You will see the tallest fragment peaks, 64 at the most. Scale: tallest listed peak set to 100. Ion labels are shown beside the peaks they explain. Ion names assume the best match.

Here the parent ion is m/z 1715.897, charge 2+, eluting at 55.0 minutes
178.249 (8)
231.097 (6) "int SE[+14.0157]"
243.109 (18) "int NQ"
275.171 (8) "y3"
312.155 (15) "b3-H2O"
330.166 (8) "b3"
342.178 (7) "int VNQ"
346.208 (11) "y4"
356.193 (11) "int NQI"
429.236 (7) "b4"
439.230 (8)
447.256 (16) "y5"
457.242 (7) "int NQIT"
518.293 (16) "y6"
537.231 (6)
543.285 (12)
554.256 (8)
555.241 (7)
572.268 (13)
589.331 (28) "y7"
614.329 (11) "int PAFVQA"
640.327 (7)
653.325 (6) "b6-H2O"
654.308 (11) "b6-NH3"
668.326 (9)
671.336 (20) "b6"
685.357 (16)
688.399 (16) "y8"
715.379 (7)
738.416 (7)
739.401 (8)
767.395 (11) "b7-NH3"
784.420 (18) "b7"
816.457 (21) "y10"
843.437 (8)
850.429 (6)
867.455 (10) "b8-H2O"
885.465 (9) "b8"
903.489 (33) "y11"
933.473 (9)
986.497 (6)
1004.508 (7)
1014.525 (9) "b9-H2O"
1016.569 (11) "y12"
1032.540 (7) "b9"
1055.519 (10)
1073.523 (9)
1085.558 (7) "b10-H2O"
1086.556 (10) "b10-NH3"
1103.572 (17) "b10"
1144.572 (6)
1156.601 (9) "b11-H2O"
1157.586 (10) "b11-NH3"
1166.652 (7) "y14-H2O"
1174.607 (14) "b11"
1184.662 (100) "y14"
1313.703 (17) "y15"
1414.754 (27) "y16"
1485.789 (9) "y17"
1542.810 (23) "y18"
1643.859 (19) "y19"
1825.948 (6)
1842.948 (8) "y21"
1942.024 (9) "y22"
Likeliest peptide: VSE[+14.0157]VNQITFAAPAFVQATGATEPALSGAVAATAAGK (probable)
PTMs: methylation on E3
Monoisotopic mass: 3429.7780 Da
Neutral mass: 3429.779 Da

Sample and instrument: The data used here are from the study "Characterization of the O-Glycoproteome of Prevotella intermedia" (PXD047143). Species sampled: Prevotella intermedia ATCC 25611 = DSM 20706. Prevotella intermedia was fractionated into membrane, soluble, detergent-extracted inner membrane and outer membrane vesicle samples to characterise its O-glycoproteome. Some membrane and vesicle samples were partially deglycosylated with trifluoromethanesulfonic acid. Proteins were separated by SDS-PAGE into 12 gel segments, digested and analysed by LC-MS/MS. The proteins were cleaved with trypsin. Acquired on Orbitrap Fusion Lumos.